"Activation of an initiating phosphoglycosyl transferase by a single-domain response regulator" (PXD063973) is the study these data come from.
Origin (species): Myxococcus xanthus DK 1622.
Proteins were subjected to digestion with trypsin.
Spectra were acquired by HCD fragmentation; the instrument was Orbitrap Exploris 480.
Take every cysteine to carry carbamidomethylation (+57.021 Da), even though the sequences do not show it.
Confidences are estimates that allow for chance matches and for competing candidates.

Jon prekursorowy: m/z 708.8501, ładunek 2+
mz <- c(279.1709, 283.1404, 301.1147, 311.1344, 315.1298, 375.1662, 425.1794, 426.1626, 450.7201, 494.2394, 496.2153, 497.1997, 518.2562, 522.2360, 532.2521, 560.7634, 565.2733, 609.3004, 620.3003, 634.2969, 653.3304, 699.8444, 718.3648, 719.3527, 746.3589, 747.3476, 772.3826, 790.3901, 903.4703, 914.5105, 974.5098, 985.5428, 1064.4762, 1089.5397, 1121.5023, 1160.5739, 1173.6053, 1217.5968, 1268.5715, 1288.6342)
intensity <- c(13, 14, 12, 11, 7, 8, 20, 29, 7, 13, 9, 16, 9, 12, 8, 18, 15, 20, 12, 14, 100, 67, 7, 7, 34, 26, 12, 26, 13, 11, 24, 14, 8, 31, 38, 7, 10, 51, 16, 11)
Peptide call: QAGADAIHPGYGFL
Conf.: 99%
PTMs: none
Chemical formula: C65H93N17O19
Calculated monoisotopic mass: 1415.6834 Da
Precursor error: +1.6 ppm
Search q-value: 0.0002
Species: Myxococcus xanthus
Specificity: one end was not made by the enzyme
Order not shown by the fragments: P9-G12, F13-L14
Labelled peaks:
y2 279.1709
b4-NH3 311.1344
AGAD internal 315.1298
PGYG internal 375.1662
b5-H2O 425.1794
b5-NH3 426.1626
b10-H2O++ 450.7201
b6-H2O 496.2153
b6-NH3 497.1997
PGYGF internal 522.2360
b11-H2O++ 532.2521
b12-H2O++ 560.7634
y12++ 609.3004
b13-H2O++ 634.2969
y6 653.3304
prec-H2O++ 699.8444
b8-H2O 746.3589
b8-NH3 747.3476
y7 790.3901
y8 903.4703
y9 974.5098
b11-NH3 1064.4762
y10 1089.5397
b12-NH3 1121.5023
y11 1160.5739
y12 1217.5968
b13-NH3 1268.5715
y13 1288.6342